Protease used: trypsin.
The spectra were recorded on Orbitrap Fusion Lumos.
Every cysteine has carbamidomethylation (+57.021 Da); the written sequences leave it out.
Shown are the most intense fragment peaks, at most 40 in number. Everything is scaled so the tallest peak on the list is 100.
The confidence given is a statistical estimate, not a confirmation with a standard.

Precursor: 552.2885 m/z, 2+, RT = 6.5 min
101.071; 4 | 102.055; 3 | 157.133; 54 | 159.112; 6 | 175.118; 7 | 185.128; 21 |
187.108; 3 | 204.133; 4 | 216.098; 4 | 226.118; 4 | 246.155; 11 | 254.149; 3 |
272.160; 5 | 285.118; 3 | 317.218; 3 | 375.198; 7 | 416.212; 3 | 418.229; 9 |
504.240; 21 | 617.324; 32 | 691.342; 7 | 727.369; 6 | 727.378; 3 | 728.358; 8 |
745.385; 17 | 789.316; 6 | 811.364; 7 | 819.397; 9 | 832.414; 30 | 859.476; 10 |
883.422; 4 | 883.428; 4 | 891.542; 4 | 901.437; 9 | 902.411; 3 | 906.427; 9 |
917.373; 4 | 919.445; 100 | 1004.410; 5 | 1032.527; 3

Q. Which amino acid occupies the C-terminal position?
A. Arginine, i.e. R.

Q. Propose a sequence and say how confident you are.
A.
1. ALSSQLEEAR (high, 99%)

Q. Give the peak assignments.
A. 101.071 = imm(Q); 102.055 = imm(E); 157.133 = a(2); 175.118 = y(1); 185.128 = b(2); 216.098 = internal SQ; 246.155 = y(2); 254.149 = b(3)-H2O; 272.160 = b(3); 375.198 = y(3); 416.212 = internal LSSQ; 504.240 = y(4); 617.324 = y(5); 727.369 = y(6)-H2O; 728.358 = y(6)-NH3; 745.385 = y(6); 832.414 = y(7); 901.437 = y(8)-H2O; 902.411 = y(8)-NH3; 919.445 = y(8); 1032.527 = y(9)

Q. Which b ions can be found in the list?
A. b2 and b3.

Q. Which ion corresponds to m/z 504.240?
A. m/z 504.240 represents y(4), namely the last 4 residues (EEAR), charge 1+.

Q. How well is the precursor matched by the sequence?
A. Using the theoretical m/z of 552.2882, one obtains an error of +0.5 ppm.